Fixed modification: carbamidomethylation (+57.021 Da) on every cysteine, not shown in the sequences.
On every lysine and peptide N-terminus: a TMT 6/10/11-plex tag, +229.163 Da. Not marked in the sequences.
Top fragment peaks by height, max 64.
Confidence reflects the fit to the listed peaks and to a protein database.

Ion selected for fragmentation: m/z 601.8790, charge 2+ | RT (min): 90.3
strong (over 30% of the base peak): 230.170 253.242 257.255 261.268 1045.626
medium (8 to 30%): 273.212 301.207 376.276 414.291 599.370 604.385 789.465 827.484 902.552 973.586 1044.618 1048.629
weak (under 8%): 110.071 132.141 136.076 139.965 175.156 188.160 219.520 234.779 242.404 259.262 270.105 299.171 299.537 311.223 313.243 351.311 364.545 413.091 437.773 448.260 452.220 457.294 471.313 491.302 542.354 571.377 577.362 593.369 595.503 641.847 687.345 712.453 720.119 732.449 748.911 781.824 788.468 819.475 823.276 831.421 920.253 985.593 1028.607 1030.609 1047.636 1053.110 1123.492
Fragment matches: cleaved tag = 230.170, a1 = 273.212, int. IGQ = 299.171, b1 = 301.207, y1 = 376.276, b2 = 414.291, b3 = 471.313, y2 = 491.302, a4 = 571.377, p-NH3²⁺ = 593.369, b4 = 599.370, y3 = 604.385, b5 = 712.453, y4 = 732.449, y5 = 789.465, b6 = 827.484, y6 = 902.552
ID: AIGQLDK
How sure: 50%
Other candidates: ALGQLDK 50%
The sequence fits with Ile and with Leu.
Neutral mass: 1201.743 Da

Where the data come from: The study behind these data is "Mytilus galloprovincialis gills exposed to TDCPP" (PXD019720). Organism of origin: Mytilus galloprovincialis. Sample details: run type: fraction series; material: gills; mixed conditions: control, solvent control (acetone) and TDCPP 10 µg/L at 7 and 28 days; extract: high pH reversed-phase peptide fraction; fraction: fraction 5. Enzyme: trypsin. The instrument in this experiment was LTQ Orbitrap Elite.